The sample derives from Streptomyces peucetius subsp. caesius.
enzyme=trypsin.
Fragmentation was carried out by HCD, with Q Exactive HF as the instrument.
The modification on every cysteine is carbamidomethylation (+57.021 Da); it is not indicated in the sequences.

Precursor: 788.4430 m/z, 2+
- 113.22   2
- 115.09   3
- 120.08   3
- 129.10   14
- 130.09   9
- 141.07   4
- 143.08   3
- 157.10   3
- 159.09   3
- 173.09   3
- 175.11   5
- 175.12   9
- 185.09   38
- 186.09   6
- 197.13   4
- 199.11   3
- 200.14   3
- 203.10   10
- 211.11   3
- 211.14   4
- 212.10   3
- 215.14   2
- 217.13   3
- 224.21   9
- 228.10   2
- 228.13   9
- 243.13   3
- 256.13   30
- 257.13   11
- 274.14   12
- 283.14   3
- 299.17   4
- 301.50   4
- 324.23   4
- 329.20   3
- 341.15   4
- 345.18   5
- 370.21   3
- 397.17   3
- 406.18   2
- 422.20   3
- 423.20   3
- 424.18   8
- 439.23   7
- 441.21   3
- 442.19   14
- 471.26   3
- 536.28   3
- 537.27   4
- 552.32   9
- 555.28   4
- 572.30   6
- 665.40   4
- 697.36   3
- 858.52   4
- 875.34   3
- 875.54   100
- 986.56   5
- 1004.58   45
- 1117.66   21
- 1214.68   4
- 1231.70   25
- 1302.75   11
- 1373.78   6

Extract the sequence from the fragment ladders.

Precursor (2+) at m/z 788.4430: neutral mass 1574.871 Da.

y series | from C-terminus | start H2O + H+ (19.018):
y1 175.12: +156.10 = R
y3 439.23: +264.11 = tentatively T + Y, order unknown
y4 552.32: +113.09 = L/I
y5 665.40: +113.08 = L/I
y7 875.54: +210.14 = tentatively L/I + P, order unknown
y8 1004.58: +129.04 = E
y9 1117.66: +113.08 = L/I
y10 1231.70: +114.04 = N
y11 1302.75: +71.05 = A
y12 1373.78: +71.03 = A
Gap from the last y ion to MH+: 202.10 = a gap consistent with T + T

b ladder (N-terminus first), start = proton (1.007):
b2 203.10: +202.09 = tentatively A + M, or T + T, order unknown
b3 274.14: +71.04 = A
b4 345.18: +71.04 = A
b6 572.30: +227.12 = tentatively A + R, or L/I + N, or Q + V, order unknown

Partial sequence: (202.09 Da)AANLE(210.14 Da)LL(264.11 Da)R. Each L may be isoleucine.

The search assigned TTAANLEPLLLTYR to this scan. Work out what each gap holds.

TT weighs 202.095, for the gap of 202.09.
PL weighs 210.137, for the gap of 210.14.
TY weighs 264.111, for the gap of 264.11.
Calculated mass 1574.867 Da; observed 1574.871 Da.

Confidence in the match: 99%
Ions assigned:
y7	875.54
y8	1004.58
b2-H2O	185.09
b3-H2O	256.13
y10	1231.70
y9	1117.66
b5-NH3	442.19
b3	274.14
AAN internal	257.13
y11	1302.75
b2	203.10
y1	175.12
NL internal	228.13
y4	552.32
y3	439.23
AN internal	186.09
y12	1373.78
b6	572.30
b4	345.18
y8-H2O	986.56
a2	175.11
PL internal	211.14
y5	665.40
PLL internal	324.23
y7-NH3	858.52
LT-H2O internal	197.13
b6-NH3	555.28
ANL internal	299.17
y10-NH3	1214.68
TA internal	173.09
NL-CO internal	200.14
y3-NH3	422.20
AANL internal	370.21
b5-H2O	441.21
AA internal	143.08
AA-CO internal	115.09
LE internal	243.13
LT internal	215.14